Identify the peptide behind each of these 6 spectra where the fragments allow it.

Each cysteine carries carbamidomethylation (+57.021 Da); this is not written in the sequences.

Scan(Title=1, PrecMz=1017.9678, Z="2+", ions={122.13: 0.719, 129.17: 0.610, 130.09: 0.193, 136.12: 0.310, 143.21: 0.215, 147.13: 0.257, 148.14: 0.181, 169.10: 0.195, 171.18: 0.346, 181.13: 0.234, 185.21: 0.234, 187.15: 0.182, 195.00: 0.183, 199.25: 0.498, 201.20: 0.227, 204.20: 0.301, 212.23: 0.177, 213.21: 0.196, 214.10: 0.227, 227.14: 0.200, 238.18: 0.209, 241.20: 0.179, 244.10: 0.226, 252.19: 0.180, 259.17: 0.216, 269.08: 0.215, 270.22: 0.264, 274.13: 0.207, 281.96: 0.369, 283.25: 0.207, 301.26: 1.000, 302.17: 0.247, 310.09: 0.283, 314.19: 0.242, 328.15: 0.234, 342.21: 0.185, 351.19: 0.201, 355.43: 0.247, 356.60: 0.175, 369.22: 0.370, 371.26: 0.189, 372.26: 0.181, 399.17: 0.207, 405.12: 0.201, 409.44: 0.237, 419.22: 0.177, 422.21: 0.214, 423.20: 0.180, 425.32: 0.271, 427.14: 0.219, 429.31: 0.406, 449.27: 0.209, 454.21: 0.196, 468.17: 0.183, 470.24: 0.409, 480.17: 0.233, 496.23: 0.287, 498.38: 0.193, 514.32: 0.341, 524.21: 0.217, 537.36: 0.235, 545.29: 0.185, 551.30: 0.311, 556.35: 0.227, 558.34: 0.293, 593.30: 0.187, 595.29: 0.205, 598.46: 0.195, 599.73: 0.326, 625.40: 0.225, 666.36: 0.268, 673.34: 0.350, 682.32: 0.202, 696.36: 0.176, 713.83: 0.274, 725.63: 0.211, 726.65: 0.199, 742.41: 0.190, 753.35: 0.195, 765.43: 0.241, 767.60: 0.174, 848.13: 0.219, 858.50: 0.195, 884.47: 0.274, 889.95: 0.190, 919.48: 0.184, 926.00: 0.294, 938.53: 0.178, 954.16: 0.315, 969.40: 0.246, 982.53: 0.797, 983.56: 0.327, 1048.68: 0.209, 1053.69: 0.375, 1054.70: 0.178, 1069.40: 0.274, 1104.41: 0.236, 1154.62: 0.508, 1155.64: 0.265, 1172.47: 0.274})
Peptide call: ST[Phospho]PTAEDVTAPLVDEGAPGK - uncertain; or S[Phospho]TPTAEDVTAPLVDEGAPGK - uncertain
These differ only in where the modification sits.
Labelled peaks for the first candidate:
| m/z | ion |
|---|---|
| 147.13 | y1 +K |
| 204.20 | y2 +G |
| 301.26 | y3 +P |
| 372.26 | y4 +A |
| 429.31 | y5 +G |
| 558.34 | y6 +E |
| 673.34 | y7 +D |
| 1053.69 | y11 |
| 1154.62 | y12 +T |
| 269.08 | b2 +ST[Phospho] |
| 129.17 | y1-H2O |
| 187.15 | y2-NH3 |
| 283.25 | y3-H2O |
| 171.18 | b2-H3PO4 |
| 369.22 | b4-H3PO4 |
| 449.27 | b4-H2O |
| 884.47 | b9-H3PO4 |
| 241.20 | a2 |
| 982.53 | y10 or b9 |
| 1054.70 | y11+i |
| 1155.64 | y12+i |

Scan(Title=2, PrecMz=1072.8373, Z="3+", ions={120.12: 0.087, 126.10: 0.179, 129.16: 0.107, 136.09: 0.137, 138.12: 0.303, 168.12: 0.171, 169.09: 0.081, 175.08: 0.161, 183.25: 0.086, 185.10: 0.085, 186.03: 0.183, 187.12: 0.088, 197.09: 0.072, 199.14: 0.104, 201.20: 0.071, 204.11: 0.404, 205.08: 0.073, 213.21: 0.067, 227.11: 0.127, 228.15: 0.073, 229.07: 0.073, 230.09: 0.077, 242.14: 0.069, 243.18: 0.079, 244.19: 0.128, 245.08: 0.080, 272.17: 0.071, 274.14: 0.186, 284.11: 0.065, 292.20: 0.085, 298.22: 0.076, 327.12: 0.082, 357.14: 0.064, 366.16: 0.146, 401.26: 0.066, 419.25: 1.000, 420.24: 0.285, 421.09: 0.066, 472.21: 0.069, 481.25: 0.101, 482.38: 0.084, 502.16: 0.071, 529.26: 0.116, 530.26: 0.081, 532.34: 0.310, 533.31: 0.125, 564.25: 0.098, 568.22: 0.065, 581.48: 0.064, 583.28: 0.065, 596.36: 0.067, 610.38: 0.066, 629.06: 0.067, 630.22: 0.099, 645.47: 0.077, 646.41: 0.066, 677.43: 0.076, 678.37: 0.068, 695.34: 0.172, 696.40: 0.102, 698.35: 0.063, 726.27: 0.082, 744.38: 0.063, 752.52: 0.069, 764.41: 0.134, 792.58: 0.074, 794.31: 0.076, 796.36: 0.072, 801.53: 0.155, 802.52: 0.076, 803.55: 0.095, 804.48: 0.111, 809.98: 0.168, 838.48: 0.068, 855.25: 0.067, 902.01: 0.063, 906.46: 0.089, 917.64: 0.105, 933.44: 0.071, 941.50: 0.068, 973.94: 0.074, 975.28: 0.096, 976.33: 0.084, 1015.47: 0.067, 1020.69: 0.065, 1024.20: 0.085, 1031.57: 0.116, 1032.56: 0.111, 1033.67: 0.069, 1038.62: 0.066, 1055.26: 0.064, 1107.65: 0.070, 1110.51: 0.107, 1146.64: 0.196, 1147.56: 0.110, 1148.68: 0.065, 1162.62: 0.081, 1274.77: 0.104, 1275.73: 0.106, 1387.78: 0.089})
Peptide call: PGPTQTLS[Phospho]PNGENNNDIIQDNNGTIIPFR - probable
Cleavages seen: 14 of 28
Labelled peaks:
| m/z | ion |
|---|---|
| 175.08 | y1 +R |
| 419.25 | y3 +PF |
| 532.34 | y4 +I |
| 645.47 | y5 +I |
| 803.55 | y7 +GT |
| 917.64 | y8 +N |
| 1031.57 | y9 +N |
| 1146.64 | y10 +D |
| 1274.77 | y11 +Q |
| 1387.78 | y12 +I |
| 481.25 | b5 |
| 695.34 | b7 +TL |
| 744.38 | b14²⁺ |
| 801.53 | b15²⁺ +N |
| 401.26 | y3-H2O |
| 564.25 | b6-H2O |
| 677.43 | b7-H2O |
| 764.41 | b8-H3PO4 |
| 941.50 | b9-H2O |
| 752.52 | b15-H3PO4²⁺ |
| 809.98 | b16-H3PO4²⁺ |
| 906.46 | b17-H2O²⁺ |
| 120.12 | imm(F) |
| 420.24 | y3+i |
| 533.31 | y4+i |
| 696.40 | b7+i |
| 1147.56 | y10+i |

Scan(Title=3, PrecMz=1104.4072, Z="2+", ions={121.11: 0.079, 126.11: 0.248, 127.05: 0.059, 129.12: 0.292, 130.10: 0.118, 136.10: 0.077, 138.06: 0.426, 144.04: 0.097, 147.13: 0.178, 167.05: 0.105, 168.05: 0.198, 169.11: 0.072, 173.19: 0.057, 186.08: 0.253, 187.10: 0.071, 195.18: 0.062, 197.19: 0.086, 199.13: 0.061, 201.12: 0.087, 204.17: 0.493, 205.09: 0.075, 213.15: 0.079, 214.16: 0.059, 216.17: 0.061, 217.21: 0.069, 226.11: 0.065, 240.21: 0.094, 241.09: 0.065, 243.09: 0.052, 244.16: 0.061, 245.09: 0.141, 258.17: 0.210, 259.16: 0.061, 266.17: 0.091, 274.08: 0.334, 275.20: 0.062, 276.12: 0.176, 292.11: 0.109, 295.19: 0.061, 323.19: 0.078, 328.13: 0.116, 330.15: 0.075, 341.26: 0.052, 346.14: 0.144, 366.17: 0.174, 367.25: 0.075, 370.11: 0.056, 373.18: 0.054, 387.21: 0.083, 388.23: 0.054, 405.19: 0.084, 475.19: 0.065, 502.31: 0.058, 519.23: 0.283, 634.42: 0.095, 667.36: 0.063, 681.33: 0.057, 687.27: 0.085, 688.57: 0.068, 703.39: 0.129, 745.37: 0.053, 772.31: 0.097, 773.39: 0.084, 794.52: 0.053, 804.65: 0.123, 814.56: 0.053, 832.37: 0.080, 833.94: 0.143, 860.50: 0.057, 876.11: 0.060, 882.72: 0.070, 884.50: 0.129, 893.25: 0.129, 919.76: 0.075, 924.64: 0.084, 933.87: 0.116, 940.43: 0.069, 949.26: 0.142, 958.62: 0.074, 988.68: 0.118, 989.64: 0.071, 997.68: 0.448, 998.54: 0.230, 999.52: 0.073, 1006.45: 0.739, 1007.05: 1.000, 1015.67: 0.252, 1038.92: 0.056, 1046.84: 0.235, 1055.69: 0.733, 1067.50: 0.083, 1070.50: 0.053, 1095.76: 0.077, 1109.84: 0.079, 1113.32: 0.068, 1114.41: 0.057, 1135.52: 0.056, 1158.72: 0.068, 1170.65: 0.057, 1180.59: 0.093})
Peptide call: DETFGEYRS[Phospho]LES[Phospho]DNEEK - secure
Cleavages seen: 8 of 16
Labelled peaks:
| m/z | ion |
|---|---|
| 147.13 | y1 +K |
| 276.12 | y2 +E |
| 405.19 | y3 +E |
| 519.23 | y4 +N |
| 634.42 | y5 +D |
| 1046.84 | y16²⁺ |
| 245.09 | b2 +DE |
| 346.14 | b3 +T |
| 129.12 | y1-H2O |
| 258.17 | y2-H2O |
| 387.21 | y3-H2O |
| 502.31 | y4-NH3 |
| 703.39 | y6-H3PO4 |
| 832.37 | y7-H3PO4 |
| 328.13 | b3-H2O |
| 475.19 | b4-H2O |
| 1067.50 | b9-H3PO4 |
| 1180.59 | b10-H3PO4 |
| 217.21 | a2 |
| 1055.69 | p-H3PO4²⁺ |
| 136.10 | imm(Y) |

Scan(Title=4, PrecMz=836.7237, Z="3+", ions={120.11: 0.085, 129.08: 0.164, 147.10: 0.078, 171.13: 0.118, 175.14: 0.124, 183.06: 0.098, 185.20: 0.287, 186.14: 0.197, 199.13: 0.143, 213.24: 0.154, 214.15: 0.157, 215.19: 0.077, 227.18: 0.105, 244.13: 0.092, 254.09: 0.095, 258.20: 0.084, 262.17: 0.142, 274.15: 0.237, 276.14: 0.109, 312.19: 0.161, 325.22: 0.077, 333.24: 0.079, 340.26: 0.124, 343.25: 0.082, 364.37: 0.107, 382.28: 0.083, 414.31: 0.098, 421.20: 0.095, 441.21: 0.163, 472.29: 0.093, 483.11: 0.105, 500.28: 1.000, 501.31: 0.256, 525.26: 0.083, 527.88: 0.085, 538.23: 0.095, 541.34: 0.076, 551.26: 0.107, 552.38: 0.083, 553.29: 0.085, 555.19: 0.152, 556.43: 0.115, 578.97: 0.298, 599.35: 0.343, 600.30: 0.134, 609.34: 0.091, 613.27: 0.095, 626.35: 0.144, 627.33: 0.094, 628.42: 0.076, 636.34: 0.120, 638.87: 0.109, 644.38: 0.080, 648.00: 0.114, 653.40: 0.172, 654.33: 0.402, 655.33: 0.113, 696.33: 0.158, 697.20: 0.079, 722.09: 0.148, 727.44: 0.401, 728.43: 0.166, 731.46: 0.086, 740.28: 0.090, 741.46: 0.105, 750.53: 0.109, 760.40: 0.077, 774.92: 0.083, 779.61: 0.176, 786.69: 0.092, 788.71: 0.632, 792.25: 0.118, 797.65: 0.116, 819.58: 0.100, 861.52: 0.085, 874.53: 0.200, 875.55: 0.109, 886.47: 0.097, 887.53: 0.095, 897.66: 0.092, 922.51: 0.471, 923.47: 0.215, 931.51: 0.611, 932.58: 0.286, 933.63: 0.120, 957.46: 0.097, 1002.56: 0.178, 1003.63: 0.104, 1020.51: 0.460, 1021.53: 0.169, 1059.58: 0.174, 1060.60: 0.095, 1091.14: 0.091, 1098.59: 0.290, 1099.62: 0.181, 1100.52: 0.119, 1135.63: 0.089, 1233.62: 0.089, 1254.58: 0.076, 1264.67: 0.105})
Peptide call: VITTHTSGWDSS[Phospho]PGAGFQVPEVR - favoured; or VITTHTSGWDS[Phospho]SPGAGFQVPEVR - outside chance
These differ only in where the modification sits.
Labelled peaks for the first candidate:
| m/z | ion |
|---|---|
| 175.14 | y1 +R |
| 274.15 | y2 +V |
| 500.28 | y4 +PE |
| 599.35 | y5 +V |
| 727.44 | y6 +Q |
| 364.37 | y6²⁺ |
| 874.53 | y7 +F |
| 931.51 | y8 +G |
| 1002.56 | y9 +A |
| 1059.58 | y10 +G |
| 578.97 | y11²⁺ +P |
| 213.24 | b2 +VI |
| 653.40 | b6 |
| 1098.59 | b10 |
| 1254.58 | b12-H3PO4 |
| 185.20 | a2 |
| 740.28 | b15-H3PO4²⁺ or b7 |
| 120.11 | imm(F) |
| 501.31 | y4+i |
| 600.30 | y5+i |
| 728.43 | y6+i |
| 875.55 | y7+i |
| 932.58 | y8+i |
| 1003.63 | y9+i |
| 1060.60 | y10+i |
| 1099.62 | b10+i |

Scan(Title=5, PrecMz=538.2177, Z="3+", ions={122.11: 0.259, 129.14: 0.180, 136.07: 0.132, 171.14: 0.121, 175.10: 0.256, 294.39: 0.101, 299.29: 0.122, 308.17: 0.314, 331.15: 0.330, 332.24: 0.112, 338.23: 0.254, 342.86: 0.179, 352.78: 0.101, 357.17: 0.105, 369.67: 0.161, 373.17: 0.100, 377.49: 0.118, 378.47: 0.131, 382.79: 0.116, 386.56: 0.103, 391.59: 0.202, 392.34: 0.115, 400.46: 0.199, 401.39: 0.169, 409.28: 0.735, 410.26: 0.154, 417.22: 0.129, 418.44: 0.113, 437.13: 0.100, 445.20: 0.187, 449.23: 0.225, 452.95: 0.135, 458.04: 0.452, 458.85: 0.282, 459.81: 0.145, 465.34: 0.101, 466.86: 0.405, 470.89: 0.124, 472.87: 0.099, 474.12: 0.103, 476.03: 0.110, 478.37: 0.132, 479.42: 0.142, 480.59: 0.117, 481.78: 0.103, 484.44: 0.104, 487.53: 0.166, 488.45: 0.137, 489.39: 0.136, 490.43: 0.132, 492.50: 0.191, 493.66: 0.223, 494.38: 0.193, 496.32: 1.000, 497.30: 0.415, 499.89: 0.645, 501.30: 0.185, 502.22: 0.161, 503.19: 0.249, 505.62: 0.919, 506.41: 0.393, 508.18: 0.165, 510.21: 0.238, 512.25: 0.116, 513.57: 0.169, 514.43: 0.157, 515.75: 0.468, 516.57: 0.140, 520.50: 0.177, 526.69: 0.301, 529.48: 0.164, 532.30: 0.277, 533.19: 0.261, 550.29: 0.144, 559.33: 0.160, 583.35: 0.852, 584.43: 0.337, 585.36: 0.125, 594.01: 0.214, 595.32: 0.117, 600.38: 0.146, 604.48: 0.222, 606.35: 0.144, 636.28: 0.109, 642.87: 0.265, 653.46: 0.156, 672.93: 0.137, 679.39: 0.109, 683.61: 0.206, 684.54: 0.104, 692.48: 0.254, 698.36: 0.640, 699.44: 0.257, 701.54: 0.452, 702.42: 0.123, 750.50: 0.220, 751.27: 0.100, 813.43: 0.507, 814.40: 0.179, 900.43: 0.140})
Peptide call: IGHHST[Phospho]SDDSSAYR - uncertain; or IGHHS[Phospho]TSDDSSAYR - outside chance; or IGHHSTS[Phospho]DDSSAYR - outside chance
These differ only in where the modification sits.
Labelled peaks for the first candidate:
| m/z | ion |
|---|---|
| 175.10 | y1 +R |
| 338.23 | y2 +Y |
| 409.28 | y3 +A |
| 496.32 | y4 +S |
| 583.35 | y5 +S |
| 698.36 | y6 +D |
| 813.43 | y7 +D |
| 900.43 | y8 +S |
| 653.46 | y11²⁺ +HST[Phospho] |
| 750.50 | y13²⁺ +GH |
| 171.14 | b2 +IG |
| 308.17 | b3 +H |
| 445.20 | b4 +H |
| 532.30 | b5 +S |
| 458.04 | b8²⁺ +T[Phospho]SD |
| 515.75 | b9²⁺ +D |
| 559.33 | b10²⁺ +S |
| 701.54 | y13-H3PO4²⁺ |
| 466.86 | b9-H3PO4²⁺ |
| 510.21 | b10-H3PO4²⁺ |
| 505.62 | p-H3PO4³⁺ |
| 136.07 | imm(Y) |
| 410.26 | y3+i |
| 497.30 | y4+i |
| 584.43 | y5+i |
| 699.44 | y6+i |
| 814.40 | y7+i |

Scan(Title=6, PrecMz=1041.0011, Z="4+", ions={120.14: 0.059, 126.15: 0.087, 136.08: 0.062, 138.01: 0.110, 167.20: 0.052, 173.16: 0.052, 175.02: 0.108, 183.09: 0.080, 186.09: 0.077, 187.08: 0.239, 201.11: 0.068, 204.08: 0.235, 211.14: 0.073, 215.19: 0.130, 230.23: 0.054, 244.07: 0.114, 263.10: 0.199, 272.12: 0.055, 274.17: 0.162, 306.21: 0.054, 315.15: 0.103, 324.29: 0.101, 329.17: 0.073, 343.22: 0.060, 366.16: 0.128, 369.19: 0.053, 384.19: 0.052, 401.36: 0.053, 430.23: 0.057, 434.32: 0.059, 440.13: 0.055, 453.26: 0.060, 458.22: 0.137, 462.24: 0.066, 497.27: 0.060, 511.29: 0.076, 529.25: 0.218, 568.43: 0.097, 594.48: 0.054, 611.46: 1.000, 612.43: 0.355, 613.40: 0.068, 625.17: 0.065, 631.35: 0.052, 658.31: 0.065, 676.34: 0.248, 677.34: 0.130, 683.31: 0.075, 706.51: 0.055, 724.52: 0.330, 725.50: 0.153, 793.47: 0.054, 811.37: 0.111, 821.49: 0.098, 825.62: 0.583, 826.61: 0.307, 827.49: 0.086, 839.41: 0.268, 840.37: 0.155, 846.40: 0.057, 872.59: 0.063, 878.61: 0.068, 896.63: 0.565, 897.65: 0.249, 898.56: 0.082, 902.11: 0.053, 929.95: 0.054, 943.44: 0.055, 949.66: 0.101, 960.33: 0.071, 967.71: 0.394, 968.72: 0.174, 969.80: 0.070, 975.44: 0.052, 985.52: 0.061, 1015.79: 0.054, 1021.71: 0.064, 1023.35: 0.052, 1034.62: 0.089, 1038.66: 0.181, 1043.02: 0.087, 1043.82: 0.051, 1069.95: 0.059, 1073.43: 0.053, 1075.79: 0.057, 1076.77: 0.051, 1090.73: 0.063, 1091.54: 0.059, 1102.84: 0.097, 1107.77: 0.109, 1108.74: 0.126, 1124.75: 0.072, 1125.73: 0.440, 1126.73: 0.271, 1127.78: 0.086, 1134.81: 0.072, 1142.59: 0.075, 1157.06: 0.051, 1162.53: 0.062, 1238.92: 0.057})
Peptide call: DVGGEAFYPLLEDDQS[Phospho]NLPHSNSNNELSAAATLPLIIR - uncertain; or DVGGEAFYPLLEDDQSNLPHS[Phospho]NSNNELSAAATLPLIIR - outside chance; or DVGGEAFYPLLEDDQSNLPHSNS[Phospho]NNELSAAATLPLIIR - outside chance
These differ only in where the modification sits.
Labelled peaks for the first candidate:
| m/z | ion |
|---|---|
| 175.02 | y1 +R |
| 401.36 | y3 +II |
| 611.46 | y5 +PL |
| 306.21 | y5²⁺ |
| 724.52 | y6 +L |
| 825.62 | y7 +T |
| 896.63 | y8 +A |
| 967.71 | y9 +A |
| 1038.66 | y10 +A |
| 1125.73 | y11 +S |
| 1238.92 | y12 +L |
| 215.19 | b2 +DV |
| 272.12 | b3 +G |
| 329.17 | b4 +G |
| 458.22 | b5 +E |
| 529.25 | b6 +A |
| 676.34 | b7 +F |
| 839.41 | b8 +Y |
| 1162.53 | b11 +PLL |
| 594.48 | y5-NH3 |
| 706.51 | y6-H2O |
| 878.61 | y8-H2O |
| 949.66 | y9-H2O |
| 1021.71 | y10-NH3 |
| 1108.74 | y11-NH3 |
| 511.29 | b6-H2O |
| 658.31 | b7-H2O |
| 1090.73 | b20-H3PO4²⁺ |
| 187.08 | a2 |
| 244.07 | a3 |
| 430.23 | a5 |
| 811.37 | a8 |
| 120.14 | imm(F) |
| 136.08 | imm(Y) |
| 612.43 | y5+i |
| 677.34 | b7+i |
| 725.50 | y6+i |
| 826.61 | y7+i |
| 840.37 | b8+i |
| 897.65 | y8+i |
| 968.72 | y9+i |
| 1126.73 | y11+i |

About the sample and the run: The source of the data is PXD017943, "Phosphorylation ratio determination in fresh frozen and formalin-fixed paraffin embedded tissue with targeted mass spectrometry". Sample origin: Homo sapiens. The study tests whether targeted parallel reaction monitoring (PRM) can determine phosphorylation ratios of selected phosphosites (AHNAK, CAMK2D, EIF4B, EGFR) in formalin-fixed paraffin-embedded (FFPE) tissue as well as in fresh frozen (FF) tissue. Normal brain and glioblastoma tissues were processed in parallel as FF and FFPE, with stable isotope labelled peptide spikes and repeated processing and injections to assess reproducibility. The instrument used was Orbitrap Fusion Lumos. Expect fragment mass errors of up to 0.5 m/z.